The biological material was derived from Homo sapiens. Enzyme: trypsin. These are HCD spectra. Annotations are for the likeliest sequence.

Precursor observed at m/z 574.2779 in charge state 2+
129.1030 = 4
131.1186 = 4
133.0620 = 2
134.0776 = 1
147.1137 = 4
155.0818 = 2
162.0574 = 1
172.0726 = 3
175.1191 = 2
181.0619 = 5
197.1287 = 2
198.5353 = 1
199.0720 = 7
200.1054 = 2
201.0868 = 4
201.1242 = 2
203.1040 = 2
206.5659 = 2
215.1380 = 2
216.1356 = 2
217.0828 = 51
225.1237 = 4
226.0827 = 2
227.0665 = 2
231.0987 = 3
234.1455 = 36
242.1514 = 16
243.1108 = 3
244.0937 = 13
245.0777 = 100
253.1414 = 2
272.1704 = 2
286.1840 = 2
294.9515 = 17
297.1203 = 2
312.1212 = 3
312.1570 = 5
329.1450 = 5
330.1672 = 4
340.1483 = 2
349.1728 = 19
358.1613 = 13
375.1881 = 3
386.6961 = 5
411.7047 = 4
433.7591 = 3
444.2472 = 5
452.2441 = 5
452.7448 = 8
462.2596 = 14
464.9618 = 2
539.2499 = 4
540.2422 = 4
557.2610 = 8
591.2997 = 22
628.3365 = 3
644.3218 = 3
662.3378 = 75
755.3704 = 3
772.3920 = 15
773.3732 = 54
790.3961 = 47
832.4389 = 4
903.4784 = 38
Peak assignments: 147.1137 (y1), 234.1455 (y2), 349.1728 (y3), 462.2596 (y4), 591.2997 (y5), 662.3378 (y6), 790.3961 (y7), 903.4784 (y8), 452.2441 (y8(2+)), 245.0777 (b2), 358.1613 (b3), 557.2610 (b5), 129.1030 (y1-18), 216.1356 (y2-18), 444.2472 (y4-18), 644.3218 (y6-18), 772.3920 (y7-18), 773.3732 (y7-17), 386.6961 (y7-18(2+)), 227.0665 (b2-18), 340.1483 (b3-18), 539.2499 (b5-18), 217.0828 (a2), 330.1672 (a3), 200.1054 (internal-QA), 201.0868 (internal-AE), 242.1514 (internal-IQ), 329.1450 (internal-QAE)
Peptide: DQ[Deamidated]IQAELDSK
Estimated confidence: 0.99
Close rivals: none close
Modified residues: deamidation on Q2
Formula: C47H78N12O21
Monoisotopic mass: 1146.5404 Da
Cleavages seen: 8 of 9
Source protein: Sorting nexin-7 (SNX7, Q9UNH6)
Protein positions: 289-298
Taxon: Homo sapiens